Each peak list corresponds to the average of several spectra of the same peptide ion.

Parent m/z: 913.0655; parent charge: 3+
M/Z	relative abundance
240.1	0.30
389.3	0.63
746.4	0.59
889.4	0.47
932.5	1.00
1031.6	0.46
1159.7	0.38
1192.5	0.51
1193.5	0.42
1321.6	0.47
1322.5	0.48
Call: RSEEEEESSEEQEEVGQGYHTIR
Posterior probability: 0.90
Other candidates: n/a
Theoretical neutral mass: 2736.1747 Da | Share of listed intensity explained: 87% | Cleavages seen: 7 of 22 | Species: Zea mays | Stretches of unproven order: R1-E7, S8-E10, Q12-E13, E14-G16, G18-H20, T21-R23
Marked peaks: 389.3 is y3, 746.4 is y6, 889.4 is b7, 932.5 is b16 2+, 1159.7 is y10, 1192.5 is b10, 1193.5 is b10 iso1, 1321.6 is b11, 1322.5 is b11 iso1

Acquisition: The sample material stems from Zea mays. Fragmentation by HCD. Expect fragment mass errors of up to 0.5 m/z.